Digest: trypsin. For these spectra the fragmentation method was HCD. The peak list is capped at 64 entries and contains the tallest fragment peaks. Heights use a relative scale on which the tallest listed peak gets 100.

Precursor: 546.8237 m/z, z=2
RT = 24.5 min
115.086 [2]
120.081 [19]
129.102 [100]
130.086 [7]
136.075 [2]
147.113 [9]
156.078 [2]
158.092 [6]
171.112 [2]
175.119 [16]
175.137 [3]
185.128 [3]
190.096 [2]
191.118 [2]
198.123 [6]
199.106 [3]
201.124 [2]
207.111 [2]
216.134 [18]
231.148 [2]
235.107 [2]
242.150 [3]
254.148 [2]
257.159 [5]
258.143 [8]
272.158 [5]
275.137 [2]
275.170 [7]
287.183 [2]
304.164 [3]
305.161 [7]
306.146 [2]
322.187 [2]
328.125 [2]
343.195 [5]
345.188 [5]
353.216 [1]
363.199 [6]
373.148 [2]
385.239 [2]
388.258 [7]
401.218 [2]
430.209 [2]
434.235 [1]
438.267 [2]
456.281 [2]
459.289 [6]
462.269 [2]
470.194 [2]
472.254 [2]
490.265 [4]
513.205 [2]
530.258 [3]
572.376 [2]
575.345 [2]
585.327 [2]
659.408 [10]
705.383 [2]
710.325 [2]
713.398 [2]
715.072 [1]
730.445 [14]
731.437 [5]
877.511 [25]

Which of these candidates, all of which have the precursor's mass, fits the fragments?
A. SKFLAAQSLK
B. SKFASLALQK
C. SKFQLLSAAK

It is B, SKFASLALQK. b and y ions matched to peaks: 5 for A, 12 for B and 5 for C.

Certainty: 0.99
Peak assignments: 120.081 (imm(F)), 129.102 (y_1-H2O), 130.086 (y_1-NH3), 147.113 (y_1), 185.128 (internal LA), 198.123 (b_2-H2O), 199.106 (b_2-NH3), 201.124 (internal SL), 216.134 (b_2), 242.150 (internal LQ), 254.148 (internal ASL-H2O), 257.159 (y_2-H2O), 258.143 (y_2-NH3), 272.158 (internal ASL), 275.170 (y_2), 306.146 (internal FAS), 343.195 (internal ASLA), 345.188 (b_3-H2O), 363.199 (b_3), 388.258 (y_3), 434.235 (b_4), 459.289 (y_4), 572.376 (y_5), 659.408 (y_6), 705.383 (b_7), 730.445 (y_7), 877.511 (y_8)